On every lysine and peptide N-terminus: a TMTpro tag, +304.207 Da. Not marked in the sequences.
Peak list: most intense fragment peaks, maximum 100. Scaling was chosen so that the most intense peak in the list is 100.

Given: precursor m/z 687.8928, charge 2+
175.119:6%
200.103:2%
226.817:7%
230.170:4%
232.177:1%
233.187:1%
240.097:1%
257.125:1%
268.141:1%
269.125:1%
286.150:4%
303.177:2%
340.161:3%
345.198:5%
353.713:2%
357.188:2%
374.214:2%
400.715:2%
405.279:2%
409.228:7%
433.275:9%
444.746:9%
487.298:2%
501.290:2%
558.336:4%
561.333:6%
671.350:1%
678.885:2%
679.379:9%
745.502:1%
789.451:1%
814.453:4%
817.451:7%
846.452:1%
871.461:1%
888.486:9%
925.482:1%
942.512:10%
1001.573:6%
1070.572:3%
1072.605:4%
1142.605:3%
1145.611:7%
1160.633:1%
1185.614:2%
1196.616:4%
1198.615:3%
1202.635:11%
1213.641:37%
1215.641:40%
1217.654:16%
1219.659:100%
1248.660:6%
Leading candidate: QQQQALAQR - 99%
Mods: only the fixed ones
Molecular formula: C51[13C]7H100N18[15N]2O18
Calculated monoisotopic mass: 1373.7700 Da
Error: +0.8 ppm
Share of listed intensity explained: 25%
Backbone bonds with an ion: 7 of 8
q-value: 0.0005
Observed mass: 1373.771 Da
Residues whose order the peaks leave open: none
Matched peaks: y1 (175.119), y2-NH3 (286.150), y2 (303.177), y3-NH3 (357.188), y3 (374.214), a1 (405.279), b1 (433.275), y4 (487.298), y5 (558.336), b2 (561.333), precursor-H2O^2 (678.885), precursor-NH3^2 (679.379), a4 (789.451), y7 (814.453), b4 (817.451), b5-NH3 (871.461), b5 (888.486), y8-NH3 (925.482), y8 (942.512), b6 (1001.573), b7 (1072.605)

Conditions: Protease: trypsin. What were the spectra measured on? Orbitrap Fusion Lumos.